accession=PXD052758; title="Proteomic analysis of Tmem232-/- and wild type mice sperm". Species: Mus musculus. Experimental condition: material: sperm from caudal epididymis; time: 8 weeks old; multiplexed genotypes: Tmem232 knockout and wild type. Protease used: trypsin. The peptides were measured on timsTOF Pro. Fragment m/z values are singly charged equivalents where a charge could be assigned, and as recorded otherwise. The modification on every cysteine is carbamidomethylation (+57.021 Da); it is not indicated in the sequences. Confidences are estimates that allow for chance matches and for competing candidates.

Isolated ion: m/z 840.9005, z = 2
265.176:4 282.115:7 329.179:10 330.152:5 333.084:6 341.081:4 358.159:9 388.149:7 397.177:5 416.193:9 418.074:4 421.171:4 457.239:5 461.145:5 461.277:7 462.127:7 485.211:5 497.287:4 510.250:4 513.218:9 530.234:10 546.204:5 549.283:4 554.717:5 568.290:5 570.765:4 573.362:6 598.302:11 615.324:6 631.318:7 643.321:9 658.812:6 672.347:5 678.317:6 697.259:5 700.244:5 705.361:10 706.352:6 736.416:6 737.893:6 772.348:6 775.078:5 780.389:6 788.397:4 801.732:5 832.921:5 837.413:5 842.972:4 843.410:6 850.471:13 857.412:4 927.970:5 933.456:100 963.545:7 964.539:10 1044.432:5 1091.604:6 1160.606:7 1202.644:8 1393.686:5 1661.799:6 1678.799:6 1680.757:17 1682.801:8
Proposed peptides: {"EGDCQQLNYLIEAK": "90%"}
Calculated mass: 1679.7825 Da | Share of listed intensity explained: 14% | Bond coverage: 6 of 13 | Organism: Mus musculus | Precursor neutral mass: 1679.786 Da
Ions assigned:
| m/z | ion |
|---|---|
| 329.179 | y3-18 |
| 462.127 | b4 |
| 573.362 | y5 |
| 700.244 | b6-18 |
| 736.416 | y6 |
| 850.471 | y7 |
| 963.545 | y8 |
| 1091.604 | y9 |
| 1202.644 | y10-17 |